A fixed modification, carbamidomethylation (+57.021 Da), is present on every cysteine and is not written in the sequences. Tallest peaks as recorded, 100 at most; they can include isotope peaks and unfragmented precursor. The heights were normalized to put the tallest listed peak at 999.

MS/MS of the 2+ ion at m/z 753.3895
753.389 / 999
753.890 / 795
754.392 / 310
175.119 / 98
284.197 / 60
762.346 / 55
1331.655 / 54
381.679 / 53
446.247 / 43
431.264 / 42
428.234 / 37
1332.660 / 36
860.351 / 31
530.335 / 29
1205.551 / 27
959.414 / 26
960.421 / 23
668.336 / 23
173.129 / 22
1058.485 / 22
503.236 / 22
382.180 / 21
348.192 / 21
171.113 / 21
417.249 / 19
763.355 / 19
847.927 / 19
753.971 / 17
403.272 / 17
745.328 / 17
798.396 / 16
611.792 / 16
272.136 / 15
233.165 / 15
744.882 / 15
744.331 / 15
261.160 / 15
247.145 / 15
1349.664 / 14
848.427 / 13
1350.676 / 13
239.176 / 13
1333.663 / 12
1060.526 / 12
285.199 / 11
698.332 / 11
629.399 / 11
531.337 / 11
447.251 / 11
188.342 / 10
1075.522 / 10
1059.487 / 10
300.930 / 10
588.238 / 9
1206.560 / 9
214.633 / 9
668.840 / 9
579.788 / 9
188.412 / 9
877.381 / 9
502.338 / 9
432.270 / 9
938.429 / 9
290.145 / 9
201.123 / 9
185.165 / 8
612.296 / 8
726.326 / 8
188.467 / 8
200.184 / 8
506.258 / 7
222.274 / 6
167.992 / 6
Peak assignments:
precursor²⁺: 753.389
precursor²⁺ 13C: 753.890
precursor²⁺ 13C2: 754.392
y1: 175.119
b3: 284.197
y6: 762.346
b12: 1331.655
y6²⁺: 381.679
y3: 446.247
b4: 431.264
y3-H2O: 428.234
b12 13C: 1332.660
y7-NH3: 860.351
b5: 530.335
y10-NH3: 1205.551
y8-NH3: 959.414
y8-NH3 13C: 960.421
y11²⁺: 668.336
y9-NH3: 1058.485
y6²⁺ 13C: 382.180
b2: 171.113
y6 13C: 763.355
a4: 403.272
y6-NH3: 745.328
y10²⁺: 611.792
y2-H2O: 272.136
internal IF-CO: 233.165
precursor-NH3²⁺: 744.882
y6-H2O: 744.331
internal IF: 261.160
internal FV: 247.145
b12 13C2: 1333.663
b10: 1060.526
b3 13C: 285.199
b6: 629.399
b5 13C: 531.337
y3 13C: 447.251
y9: 1075.522
y9-NH3 13C: 1059.487
y10-NH3 13C: 1206.560
y11²⁺ 13C: 668.840
y7: 877.381
a5: 502.338
b4 13C: 432.270
y2: 290.145
y10²⁺ 13C: 612.296
Top hit: GIIFVVDSNDRDR
Chance of being right: 99%
Calculated mass: 1504.7634 Da
Error: +0.7 ppm
Share of listed intensity explained: 91%
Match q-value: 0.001
Cleavage: one end was not made by the enzyme
Residues whose order the peaks leave open: G1-I2, S8-D10

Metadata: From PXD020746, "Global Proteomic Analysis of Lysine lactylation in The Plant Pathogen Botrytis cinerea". The sample: organism: Botrytis cinerea; strain: B05.10; material: mycelium; genotype: wild type; medium: YEPD; extract: anti-lactyllysine enriched tryptic peptides. The peptides result from digestion with trypsin. Data were collected with HCD fragmentation on Q Exactive HF.